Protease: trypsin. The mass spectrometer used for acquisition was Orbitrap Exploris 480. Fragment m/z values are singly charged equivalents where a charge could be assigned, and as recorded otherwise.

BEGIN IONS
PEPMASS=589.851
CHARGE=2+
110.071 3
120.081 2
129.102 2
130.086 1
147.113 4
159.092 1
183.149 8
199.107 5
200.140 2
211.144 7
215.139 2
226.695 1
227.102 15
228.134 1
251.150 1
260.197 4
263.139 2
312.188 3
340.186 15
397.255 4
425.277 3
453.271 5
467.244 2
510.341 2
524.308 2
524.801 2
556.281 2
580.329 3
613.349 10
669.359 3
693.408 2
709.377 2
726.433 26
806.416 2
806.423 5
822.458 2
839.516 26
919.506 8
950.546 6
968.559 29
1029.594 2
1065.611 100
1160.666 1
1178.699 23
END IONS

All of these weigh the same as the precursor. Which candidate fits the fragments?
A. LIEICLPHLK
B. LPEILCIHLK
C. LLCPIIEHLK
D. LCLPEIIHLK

B, sequence LPEILCIHLK.

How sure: 99%
Peak identities: 110.071 (H immonium), 129.102 (y1-H2O), 130.086 (y1-NH3), 147.113 (y1), 183.149 (a2), 199.107 (PE-CO internal), 211.144 (b2), 227.102 (PE internal), 251.150 (IH internal), 260.197 (y2), 340.186 (b3), 397.255 (y3), 425.277 (a4), 453.271 (b4), 467.244 (LCIH internal), 510.341 (y4), 524.308 (y9-H2O++), 524.801 (y9-NH3++), 556.281 (PEILC internal), 613.349 (y5), 669.359 (b6), 726.433 (y6), 839.516 (y7), 919.506 (b8), 950.546 (y8-H2O), 968.559 (y8), 1065.611 (y9), 1178.699 (prec)